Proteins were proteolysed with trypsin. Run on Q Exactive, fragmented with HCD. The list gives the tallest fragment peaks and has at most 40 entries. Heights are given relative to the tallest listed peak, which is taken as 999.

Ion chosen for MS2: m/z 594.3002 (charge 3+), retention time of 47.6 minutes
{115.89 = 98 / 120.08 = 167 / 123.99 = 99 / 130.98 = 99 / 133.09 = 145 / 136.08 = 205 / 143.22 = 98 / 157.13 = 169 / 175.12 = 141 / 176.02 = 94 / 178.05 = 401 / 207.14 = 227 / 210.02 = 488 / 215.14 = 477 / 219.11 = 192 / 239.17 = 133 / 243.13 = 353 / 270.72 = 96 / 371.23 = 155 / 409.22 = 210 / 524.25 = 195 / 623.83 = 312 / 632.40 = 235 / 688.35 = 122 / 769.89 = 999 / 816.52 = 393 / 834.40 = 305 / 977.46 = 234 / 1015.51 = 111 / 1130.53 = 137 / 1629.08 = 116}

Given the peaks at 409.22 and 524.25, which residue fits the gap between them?
That is a gap of 115.03, so it matches aspartate (D) (residue mass 115.03).

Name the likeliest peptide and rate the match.
LEYELRPGALDDFSR [0.99]

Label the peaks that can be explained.
175.12 y1
409.22 y3
524.25 y4
977.46 y9
623.83 y11(2+)
688.35 y12(2+)
769.89 y13(2+)
834.40 y14(2+)
243.13 b2
215.14 a2
120.08 Imm-F
136.08 Imm-Y

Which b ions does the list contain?
b2.

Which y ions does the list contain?
y1, y3, y4, y9, y11, y12, y13 and y14.

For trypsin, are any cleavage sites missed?
There are none.

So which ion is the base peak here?
m/z 769.89 represents y13(2+), namely the last 13 residues (YELRPGALDDFSR), charge 2+.